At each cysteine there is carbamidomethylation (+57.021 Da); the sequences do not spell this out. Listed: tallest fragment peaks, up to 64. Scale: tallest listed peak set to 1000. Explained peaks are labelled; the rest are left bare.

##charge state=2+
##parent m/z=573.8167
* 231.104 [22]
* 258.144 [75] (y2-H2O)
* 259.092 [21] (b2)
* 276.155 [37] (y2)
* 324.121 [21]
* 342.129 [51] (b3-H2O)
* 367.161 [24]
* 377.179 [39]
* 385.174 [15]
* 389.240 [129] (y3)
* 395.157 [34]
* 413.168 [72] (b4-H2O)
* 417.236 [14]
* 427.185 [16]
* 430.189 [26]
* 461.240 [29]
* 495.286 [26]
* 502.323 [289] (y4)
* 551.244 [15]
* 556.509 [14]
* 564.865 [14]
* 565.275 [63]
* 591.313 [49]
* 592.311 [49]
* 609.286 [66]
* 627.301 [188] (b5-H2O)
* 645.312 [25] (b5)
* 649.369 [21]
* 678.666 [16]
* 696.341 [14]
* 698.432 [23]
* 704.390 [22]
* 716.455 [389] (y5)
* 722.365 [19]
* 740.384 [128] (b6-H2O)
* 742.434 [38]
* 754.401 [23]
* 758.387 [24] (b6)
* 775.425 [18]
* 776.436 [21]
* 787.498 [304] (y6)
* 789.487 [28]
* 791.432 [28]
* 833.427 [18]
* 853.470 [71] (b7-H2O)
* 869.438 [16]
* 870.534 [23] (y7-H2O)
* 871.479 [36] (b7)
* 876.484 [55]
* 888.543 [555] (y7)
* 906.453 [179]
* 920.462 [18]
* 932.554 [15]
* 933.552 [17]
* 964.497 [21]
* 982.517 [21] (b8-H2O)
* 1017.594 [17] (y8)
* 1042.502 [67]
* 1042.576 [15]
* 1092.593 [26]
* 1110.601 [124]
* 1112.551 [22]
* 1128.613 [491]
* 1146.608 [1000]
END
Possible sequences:
- EETAK(+86.04)LIEK	90%
Chemical formula: C50H87N11O19
Matched intensity: 46%
Bond coverage: 7 of 8
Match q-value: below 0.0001
Precursor neutral mass: 1145.619 Da
Residues the ladder does not order: E8-K9

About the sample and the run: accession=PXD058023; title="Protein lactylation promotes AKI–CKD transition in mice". This sample is of Mus musculus origin. Experimental condition: material: kidney. Digested with trypsin. What were the spectra measured on? timsTOF Pro. Fragments with a clear isotope pattern were recalculated as singly charged ions.